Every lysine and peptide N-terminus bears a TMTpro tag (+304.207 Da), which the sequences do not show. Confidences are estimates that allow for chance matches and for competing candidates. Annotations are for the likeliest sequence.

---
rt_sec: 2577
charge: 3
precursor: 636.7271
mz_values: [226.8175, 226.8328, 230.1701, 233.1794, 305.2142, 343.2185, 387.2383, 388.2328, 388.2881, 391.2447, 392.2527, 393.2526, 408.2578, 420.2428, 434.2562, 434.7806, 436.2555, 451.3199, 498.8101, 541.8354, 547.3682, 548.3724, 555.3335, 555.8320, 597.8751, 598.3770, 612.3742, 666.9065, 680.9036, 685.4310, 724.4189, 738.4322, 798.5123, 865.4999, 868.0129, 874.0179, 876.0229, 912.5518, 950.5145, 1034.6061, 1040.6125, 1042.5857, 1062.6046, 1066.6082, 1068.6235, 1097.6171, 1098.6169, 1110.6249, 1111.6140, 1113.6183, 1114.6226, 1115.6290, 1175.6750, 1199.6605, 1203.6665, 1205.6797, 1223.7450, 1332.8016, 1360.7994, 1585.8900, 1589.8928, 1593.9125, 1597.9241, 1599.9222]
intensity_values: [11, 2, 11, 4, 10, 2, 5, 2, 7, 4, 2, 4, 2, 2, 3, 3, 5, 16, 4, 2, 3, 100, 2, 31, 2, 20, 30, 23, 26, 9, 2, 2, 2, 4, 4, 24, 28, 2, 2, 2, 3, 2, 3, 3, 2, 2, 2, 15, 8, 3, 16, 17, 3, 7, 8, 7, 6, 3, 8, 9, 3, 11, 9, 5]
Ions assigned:
| m/z | ion |
|---|---|
| 451.3199 | y1 |
| 548.3724 | y2 |
| 685.4310 | y3 |
| 343.2185 | y3++ |
| 798.5123 | y4 |
| 912.5518 | y5 |
| 1040.6125 | y6 |
| 436.2555 | b1 |
| 434.7806 | b2++ |
| 498.8101 | b3++ |
| 555.8320 | b4++ |
| 1223.7450 | b5 |
| 612.3742 | b5++ |
| 1360.7994 | b6 |
| 680.9036 | b6++ |
| 391.2447 | y4-NH3++ |
| 408.2578 | a1 |
| 1332.8016 | a6 |
| 305.2142 | whole tag |
What it could be:
  MKQNLHPK (fair, 65%)
  MKQNIHPK (speculative, 35%)

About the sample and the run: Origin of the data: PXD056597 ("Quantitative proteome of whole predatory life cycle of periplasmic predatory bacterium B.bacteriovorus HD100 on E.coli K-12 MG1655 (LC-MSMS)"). Organism(s): Bdellovibrio bacteriovorus HD100. Conditions of this sample: strain: HD100 and K-12 MG1655; material: cell pellet; genotype: wild type; medium: Ca/HEPES buffer. For digestion, trypsin was used. The mass spectrometer was Orbitrap Fusion Lumos.